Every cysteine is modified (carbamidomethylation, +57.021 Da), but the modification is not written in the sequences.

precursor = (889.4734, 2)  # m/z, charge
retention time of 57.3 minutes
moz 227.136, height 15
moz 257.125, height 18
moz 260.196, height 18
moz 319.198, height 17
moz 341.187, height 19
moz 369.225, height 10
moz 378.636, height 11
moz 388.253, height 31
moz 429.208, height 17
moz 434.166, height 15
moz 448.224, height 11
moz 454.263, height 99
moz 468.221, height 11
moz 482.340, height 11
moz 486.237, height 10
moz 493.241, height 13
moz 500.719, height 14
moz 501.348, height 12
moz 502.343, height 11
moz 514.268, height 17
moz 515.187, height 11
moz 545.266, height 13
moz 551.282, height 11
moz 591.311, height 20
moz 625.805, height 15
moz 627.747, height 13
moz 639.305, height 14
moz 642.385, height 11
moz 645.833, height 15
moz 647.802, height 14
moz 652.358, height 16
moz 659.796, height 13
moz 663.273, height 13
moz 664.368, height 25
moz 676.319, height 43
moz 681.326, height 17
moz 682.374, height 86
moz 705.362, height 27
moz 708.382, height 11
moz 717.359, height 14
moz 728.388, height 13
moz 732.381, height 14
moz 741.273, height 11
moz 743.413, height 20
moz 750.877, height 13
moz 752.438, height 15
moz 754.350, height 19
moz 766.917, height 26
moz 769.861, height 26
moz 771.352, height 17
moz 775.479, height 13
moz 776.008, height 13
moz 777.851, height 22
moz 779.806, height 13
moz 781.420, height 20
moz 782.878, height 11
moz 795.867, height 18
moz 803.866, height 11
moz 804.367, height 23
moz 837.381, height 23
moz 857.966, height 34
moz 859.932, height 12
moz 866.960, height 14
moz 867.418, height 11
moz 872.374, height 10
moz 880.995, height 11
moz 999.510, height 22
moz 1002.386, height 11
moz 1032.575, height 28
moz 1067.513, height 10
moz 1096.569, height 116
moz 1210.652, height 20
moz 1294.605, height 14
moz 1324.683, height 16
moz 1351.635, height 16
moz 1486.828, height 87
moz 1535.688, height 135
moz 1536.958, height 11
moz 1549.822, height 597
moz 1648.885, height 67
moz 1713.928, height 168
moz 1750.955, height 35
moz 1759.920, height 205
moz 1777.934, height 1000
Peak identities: 260.196 -> y2; 388.253 -> y3; 999.510 -> y8; 1096.569 -> y9; 1324.683 -> y11; 1549.822 -> y13; 1648.885 -> y14; 454.263 -> b4; 682.374 -> b6; 639.305 -> b11 2+; 551.282 -> b5-H2O; 664.368 -> b6-H2O; 750.877 -> b13-H2O 2+; 1777.934 -> precursor
Leading candidate: EVPKDIPM(+15.99)TYSLQLK
Certainty: firm
Alternative assignments: n/a
Elemental formula: C80H132N18O25S | Theoretical neutral mass: 1776.9332 Da | Error: -0.5 ppm | Explained intensity: 56% | Bond coverage: 8 of 14 | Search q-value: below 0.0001 | Precursor neutral mass: 1776.932 Da | Residues the ladder does not order: P3-K4, D5-I6, M8-S11, L14-K15

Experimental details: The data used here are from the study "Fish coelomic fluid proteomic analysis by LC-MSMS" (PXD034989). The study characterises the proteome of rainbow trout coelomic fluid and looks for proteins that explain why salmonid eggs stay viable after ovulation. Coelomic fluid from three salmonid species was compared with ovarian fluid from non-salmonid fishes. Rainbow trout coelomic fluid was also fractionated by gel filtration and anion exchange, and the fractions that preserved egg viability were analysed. Cleavage enzyme: trypsin. Recorded on timsTOF Pro.